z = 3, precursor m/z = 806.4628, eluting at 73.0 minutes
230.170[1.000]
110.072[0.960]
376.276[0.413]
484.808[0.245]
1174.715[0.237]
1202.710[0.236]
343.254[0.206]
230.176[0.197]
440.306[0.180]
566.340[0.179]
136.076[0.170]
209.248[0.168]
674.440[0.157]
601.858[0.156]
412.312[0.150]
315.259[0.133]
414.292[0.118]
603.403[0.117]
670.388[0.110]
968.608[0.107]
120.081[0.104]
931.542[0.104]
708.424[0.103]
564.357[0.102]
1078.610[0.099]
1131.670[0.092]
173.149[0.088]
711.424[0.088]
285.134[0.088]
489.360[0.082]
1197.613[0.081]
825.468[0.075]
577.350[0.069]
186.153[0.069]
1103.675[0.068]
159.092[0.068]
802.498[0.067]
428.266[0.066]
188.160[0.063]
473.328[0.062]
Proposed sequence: (+229.16)-RVPATTLYAHFEQANIK(+229.16) (0.99)
Formula: C105[13C]8H179N27[15N]2O29 | Theoretical neutral mass: 2416.3633 Da | Error: +1.4 ppm | Bond coverage: 11 of 16 | Organism: Homo sapiens
Fragment assignments: 110.072 (immonium H), 120.081 (immonium F), 136.076 (immonium Y), 230.170 (whole tag), 285.134 (int. HF), 376.276 (y1), 428.266 (b6^2), 484.808 (b7^2), 489.360 (y2), 566.340 (b8^2), 601.858 (b9^2), 603.403 (y3), 670.388 (b10^2), 674.440 (y4), 802.498 (y5), 931.542 (y6), 968.608 (b7), 1078.610 (y7), 1103.675 (a8), 1131.670 (b8), 1174.715 (a9), 1202.710 (b9)

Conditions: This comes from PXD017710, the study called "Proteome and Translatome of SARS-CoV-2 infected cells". The material is from Homo sapiens. Conditions of this sample: run type: fraction series; material: cells; fraction: 7. Proteins were digested with trypsin. Acquisition: HCD on Q Exactive HF.